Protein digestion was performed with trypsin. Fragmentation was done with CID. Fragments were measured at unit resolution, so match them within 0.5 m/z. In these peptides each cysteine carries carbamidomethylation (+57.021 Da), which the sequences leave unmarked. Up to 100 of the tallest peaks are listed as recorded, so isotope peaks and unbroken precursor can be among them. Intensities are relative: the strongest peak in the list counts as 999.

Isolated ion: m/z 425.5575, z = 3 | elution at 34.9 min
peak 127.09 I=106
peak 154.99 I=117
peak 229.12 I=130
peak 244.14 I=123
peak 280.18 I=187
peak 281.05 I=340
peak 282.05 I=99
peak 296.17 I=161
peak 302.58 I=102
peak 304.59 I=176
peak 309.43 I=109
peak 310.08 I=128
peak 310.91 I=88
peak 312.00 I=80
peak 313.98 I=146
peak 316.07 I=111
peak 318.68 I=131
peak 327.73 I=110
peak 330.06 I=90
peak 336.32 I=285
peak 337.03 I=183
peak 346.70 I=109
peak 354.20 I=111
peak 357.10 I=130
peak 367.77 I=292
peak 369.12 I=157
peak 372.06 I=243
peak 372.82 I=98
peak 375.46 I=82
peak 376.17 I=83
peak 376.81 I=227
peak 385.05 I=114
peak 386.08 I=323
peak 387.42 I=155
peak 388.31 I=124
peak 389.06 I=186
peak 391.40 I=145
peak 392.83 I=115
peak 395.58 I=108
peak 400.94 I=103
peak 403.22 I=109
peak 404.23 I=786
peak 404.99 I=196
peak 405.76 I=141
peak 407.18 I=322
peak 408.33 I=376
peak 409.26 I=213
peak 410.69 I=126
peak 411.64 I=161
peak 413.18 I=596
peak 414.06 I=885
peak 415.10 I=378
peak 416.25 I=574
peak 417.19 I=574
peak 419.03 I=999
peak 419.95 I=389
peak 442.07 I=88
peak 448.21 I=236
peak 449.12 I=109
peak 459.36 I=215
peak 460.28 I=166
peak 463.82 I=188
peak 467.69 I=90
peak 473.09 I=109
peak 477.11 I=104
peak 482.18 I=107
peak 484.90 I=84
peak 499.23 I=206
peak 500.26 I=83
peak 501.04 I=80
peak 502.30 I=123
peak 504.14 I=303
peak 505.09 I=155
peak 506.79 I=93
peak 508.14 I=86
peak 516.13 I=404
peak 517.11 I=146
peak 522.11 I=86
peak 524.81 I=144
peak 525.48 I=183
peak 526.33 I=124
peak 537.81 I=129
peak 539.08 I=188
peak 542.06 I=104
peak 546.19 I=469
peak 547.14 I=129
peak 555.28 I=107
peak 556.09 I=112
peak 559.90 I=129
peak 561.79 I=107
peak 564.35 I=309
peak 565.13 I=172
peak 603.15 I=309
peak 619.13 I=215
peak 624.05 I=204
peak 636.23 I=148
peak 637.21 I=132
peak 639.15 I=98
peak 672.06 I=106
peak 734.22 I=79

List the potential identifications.
SHSGVGM[Oxidation]VFLPK 95%

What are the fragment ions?
- y(2), 244.14
- b(4), 369.12
- b(8)++, 386.08
- y(7)++, 404.23
- y(4), 504.14
- b(10)++, 516.13
- y(5), 603.15

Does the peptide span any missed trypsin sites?
No missed sites.

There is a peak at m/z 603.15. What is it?
The peak at m/z 603.15 belongs to y(5), i.e. the last 5 residues (VFLPK), charge 1+.